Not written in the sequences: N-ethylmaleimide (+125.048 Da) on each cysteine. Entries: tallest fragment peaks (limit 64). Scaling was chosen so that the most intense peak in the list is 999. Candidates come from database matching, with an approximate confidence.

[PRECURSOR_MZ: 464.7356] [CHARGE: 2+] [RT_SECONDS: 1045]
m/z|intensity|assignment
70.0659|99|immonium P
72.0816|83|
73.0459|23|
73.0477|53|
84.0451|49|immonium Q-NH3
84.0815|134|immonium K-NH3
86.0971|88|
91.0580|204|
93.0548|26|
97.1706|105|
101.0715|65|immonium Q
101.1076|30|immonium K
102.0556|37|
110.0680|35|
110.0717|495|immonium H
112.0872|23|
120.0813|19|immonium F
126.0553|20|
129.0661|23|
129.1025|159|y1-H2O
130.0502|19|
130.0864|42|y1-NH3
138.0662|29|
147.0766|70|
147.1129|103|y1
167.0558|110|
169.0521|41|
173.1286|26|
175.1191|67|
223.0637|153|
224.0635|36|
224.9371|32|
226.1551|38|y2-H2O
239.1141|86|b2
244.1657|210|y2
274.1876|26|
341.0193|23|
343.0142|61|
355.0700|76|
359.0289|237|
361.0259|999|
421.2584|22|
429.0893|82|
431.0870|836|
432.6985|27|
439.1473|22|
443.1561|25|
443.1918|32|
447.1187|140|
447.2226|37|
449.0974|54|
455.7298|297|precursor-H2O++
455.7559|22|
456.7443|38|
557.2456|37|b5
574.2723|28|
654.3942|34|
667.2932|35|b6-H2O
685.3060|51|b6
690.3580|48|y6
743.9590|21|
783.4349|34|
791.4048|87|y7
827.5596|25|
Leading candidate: HTNGFQPK
P(correct): 99%
Elemental formula: C41H61N13O12; Bonds covered: 5 of 7; Organism: Drosophila melanogaster; Observed mass: 927.457 Da; Order not fixed by the main ion series: N3-F5

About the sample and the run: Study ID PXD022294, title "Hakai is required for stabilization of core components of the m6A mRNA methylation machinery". The biological material was derived from Drosophila melanogaster. Recorded for this sample: strain: S2R+; material: cells; genotype: control knockdown (lacZ dsRNA). Protease for the digest: trypsin. How were the spectra acquired? On Q Exactive Plus, using HCD.